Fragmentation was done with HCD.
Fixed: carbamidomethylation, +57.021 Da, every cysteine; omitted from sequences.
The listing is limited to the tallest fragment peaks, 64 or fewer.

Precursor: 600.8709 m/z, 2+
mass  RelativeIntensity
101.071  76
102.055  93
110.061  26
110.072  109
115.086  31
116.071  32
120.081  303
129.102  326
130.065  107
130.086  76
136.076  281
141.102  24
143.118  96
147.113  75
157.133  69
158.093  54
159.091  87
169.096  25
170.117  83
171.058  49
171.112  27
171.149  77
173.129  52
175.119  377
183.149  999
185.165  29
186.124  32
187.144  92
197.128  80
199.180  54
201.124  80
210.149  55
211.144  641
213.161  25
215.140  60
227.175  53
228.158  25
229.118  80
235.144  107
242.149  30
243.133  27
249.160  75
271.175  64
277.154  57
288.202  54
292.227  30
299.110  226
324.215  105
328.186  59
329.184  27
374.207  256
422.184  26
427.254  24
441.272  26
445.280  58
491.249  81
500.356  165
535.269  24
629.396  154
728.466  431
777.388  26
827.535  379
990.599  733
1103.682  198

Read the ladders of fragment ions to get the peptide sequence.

The neutral mass is 1199.727 Da for the 2+ precursor at m/z 600.8709.

y series read C-terminus first; origin at water plus a proton (19.018):
y1 175.119: +156.101 = R
y2 288.202: +113.083 = L/I
y4 500.356: +212.154 = a gap consistent with L/I + V
y5 629.396: +129.040 = E
y6 728.466: +99.070 = V
y7 827.535: +99.069 = V
y8 990.599: +163.064 = Y
y9 1103.682: +113.083 = L/I
Interval from the last y ion to the full peptide (MH+): 97.05 = P

The b series is read from the N-terminus and starts from a proton (1.007):
b2 211.144: +210.137 = a gap consistent with L/I + P
b3 374.207: +163.063 = Y

So far the sequence reads PLYVVE[gap 212.154]LR, with masses in place of the unread parts. I and L are not distinguished.

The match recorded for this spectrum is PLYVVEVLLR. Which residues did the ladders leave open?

VL accounts for the 212.154 gap (calc. 212.152).
Its calculated mass is 1199.728 Da, and the precursor gives 1199.727.

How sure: near certain
Peak labels: 102.06 -> imm E, 136.08 -> imm Y, 158.09 -> y1-NH3, 175.12 -> y1, 183.15 -> a2, 185.17 -> internal VL-CO, 199.18 -> internal LL-CO, 201.12 -> internal VE-CO, 211.14 -> b2, 213.16 -> internal VL, 227.18 -> internal LL, 229.12 -> internal VE, 249.16 -> internal LY-CO, 271.18 -> y2-NH3, 277.15 -> internal LY, 288.20 -> y2, 328.19 -> internal VVE, 374.21 -> b3, 427.25 -> internal VVEV, 441.27 -> internal VEVL, 491.25 -> internal YVVE, 500.36 -> y4, 629.40 -> y5, 728.47 -> y6, 827.54 -> y7, 990.60 -> y8, 1103.68 -> y9